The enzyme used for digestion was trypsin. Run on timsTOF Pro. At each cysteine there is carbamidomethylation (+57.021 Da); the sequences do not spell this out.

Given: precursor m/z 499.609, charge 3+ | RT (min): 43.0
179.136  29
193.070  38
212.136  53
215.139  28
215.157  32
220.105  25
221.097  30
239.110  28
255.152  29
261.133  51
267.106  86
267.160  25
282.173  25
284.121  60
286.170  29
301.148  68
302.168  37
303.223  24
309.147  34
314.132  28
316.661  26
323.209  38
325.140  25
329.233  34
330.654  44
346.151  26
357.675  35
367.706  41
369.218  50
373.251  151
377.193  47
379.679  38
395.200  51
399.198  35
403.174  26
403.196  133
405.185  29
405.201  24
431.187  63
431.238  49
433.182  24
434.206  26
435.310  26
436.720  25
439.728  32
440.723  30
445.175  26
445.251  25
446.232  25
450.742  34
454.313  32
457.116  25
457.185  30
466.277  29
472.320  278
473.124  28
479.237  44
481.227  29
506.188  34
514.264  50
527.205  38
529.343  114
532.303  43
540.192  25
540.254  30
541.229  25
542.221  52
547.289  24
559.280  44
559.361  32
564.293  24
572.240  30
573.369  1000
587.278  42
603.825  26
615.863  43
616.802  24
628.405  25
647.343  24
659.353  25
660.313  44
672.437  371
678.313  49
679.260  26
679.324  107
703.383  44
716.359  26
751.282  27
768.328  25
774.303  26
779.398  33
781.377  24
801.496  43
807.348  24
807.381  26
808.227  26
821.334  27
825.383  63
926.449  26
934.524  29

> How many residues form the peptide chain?
13 residues long.

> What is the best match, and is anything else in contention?
EHKPADFVTVVVR - 99%

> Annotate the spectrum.
mz,ion
373.251,y3
472.320,y4
573.369,y5
672.437,y6
934.524,y8
615.863,y11²⁺
267.106,b2
395.200,b3
678.313,b6
825.383,b7
454.313,y4-H2O
801.496,y7-H2O
377.193,b3-H2O
660.313,b6-H2O
330.654,b6-H2O²⁺
807.381,b7-H2O
239.110,a2
284.121,int. PAD
431.187,int. PADF

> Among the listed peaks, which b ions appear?
b2, b3, b6 and b7.

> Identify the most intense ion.
mz=573.369; ion=y5; description=the last 5 residues (TVVVR), charge 1+

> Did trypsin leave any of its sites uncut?
None present.